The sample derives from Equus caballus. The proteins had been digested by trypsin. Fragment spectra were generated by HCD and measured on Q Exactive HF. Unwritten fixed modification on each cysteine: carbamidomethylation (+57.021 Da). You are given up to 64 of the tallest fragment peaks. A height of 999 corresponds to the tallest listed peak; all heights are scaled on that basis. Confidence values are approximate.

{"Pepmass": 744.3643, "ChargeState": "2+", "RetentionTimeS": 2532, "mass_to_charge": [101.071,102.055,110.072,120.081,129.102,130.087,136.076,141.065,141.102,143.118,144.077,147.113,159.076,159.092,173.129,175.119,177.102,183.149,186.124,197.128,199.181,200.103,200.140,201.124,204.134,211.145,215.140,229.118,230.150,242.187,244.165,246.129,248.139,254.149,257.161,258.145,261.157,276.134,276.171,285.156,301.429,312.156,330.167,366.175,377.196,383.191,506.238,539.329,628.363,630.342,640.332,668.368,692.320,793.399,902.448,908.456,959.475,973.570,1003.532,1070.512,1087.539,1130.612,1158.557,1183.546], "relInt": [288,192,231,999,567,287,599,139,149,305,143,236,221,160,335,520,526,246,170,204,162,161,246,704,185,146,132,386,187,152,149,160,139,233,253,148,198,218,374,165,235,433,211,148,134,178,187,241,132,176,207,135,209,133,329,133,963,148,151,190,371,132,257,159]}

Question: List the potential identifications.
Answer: DLTAQGPLWEMAR - probable, 90%

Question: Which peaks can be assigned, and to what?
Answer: 101.071 Imm-Q, 102.055 Imm-E, 159.092 Imm-W, 175.119 y1, 201.124 a2, 229.118 b2, 312.156 b3-H2O, 330.167 b3, 377.196 y3, 383.191 b4-H2O, 506.238 y4, 692.320 y5, 902.448 y7, 959.475 y8, 1070.512 y9-NH3, 1087.539 y9, 1158.557 y10

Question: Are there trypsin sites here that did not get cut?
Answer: Zero missed sites.

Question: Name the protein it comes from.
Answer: Estradiol 17-beta-dehydrogenase (HSD17B1, A0A5K1UDC8), residues 39 to 51.

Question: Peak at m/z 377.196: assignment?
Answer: It is y3 at m/z 377.196: the last 3 residues (MAR), charge 1+.